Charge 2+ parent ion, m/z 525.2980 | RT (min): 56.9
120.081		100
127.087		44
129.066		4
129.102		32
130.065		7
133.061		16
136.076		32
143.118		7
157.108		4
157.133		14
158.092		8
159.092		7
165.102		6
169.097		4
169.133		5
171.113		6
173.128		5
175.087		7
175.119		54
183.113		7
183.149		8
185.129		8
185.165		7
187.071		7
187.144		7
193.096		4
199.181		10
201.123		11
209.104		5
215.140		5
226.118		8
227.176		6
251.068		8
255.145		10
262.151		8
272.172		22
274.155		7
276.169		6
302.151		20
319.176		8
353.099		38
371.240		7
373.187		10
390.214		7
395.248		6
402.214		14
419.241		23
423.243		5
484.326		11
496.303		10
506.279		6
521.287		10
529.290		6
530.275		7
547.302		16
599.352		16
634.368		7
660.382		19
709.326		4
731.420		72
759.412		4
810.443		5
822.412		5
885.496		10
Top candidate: FK[Carbamyl]AIQPFR (prob. 0.85)
PTMs: carbamylation on K2
Elemental formula: C50H76N14O11
Theoretical neutral mass: 1048.5818 Da
Mass error: -0.3 ppm
Explained intensity: 48%
Cleavages seen: 5 of 7
Protein match: Nucleolar protein 56 (PTSG_05728, F2UB20)
Position in protein: 47-54
Residues the ladder does not order: F1-K2, P6-F7
Marked peaks:
120.081: imm. F
157.108: y1-H2O
157.133: int(AI-CO)
158.092: y1-NH3
175.119: y1
185.129: int(AI)
226.118: int(QP)
274.155: y4++
302.151: b2-NH3
319.176: b2
373.187: b3-NH3
390.214: b3
402.214: y3-NH3
419.241: y3
529.290: y4-H2O
530.275: y4-NH3
547.302: y4
660.382: y5
731.420: y6
885.496: y7-NH3

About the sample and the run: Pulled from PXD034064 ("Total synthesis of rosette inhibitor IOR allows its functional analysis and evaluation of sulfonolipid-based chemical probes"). The protease used was trypsin.